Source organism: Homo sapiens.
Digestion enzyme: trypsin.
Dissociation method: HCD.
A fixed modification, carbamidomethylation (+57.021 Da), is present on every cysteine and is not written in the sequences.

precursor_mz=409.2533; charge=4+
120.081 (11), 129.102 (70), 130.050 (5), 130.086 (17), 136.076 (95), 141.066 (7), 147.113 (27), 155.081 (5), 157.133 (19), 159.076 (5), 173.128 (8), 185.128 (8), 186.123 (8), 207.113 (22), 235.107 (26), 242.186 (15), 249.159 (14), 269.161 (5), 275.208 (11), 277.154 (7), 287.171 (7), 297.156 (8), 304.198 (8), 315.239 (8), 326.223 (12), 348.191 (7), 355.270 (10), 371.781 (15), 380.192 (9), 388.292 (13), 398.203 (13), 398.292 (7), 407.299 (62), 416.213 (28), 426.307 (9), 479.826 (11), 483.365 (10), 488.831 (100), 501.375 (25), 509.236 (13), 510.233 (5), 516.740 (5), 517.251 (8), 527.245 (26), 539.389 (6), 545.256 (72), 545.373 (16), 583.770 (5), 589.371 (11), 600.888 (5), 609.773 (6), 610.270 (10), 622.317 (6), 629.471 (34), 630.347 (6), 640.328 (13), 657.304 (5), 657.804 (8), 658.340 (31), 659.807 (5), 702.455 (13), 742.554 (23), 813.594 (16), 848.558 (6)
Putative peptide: KGTEELYAIKILKK - very strong, 99%
Modifications: none
Elemental formula: C76H132N18O21
Calculated mass: 1632.9814 Da
Mass error: +1.6 ppm
Explained intensity: 83%
Source protein: Protein kinase C alpha type (PRKCA, P17252)
Protein's organism: Homo sapiens
Neutral mass: 1632.984 Da
Order not fixed by the main ion series: K1-G2
Labelled peaks: 147.113 is y1, 275.208 is y2, 388.292 is y3, 501.375 is y4, 629.471 is y5, 315.239 is y5++, 742.554 is y6, 371.781 is y6++, 813.594 is y7, 407.299 is y7++, 488.831 is y8++, 326.223 is y8+++, 545.373 is y9++, 186.123 is b2, 287.171 is b3, 416.213 is b4, 545.256 is b5, 658.340 is b6, 129.102 is y1-H2O, 130.086 is y1-NH3, 483.365 is y4-H2O, 600.888 is y10-H2O++, 269.161 is b3-H2O, 398.203 is b4-H2O, 527.245 is b5-H2O, 640.328 is b6-H2O, 630.347 is a6, 141.066 is int GT-H2O, 157.133 is int AI-CO, 159.076 is int GT, 185.128 is int AI, 207.113 is int YA-CO, 235.107 is int YA, 242.186 is int IK, 249.159 is int LY-CO, 277.154 is int LY, 348.191 is int LYA, 355.270 is int IKI, 426.307 is int AIKI, 136.076 is imm Y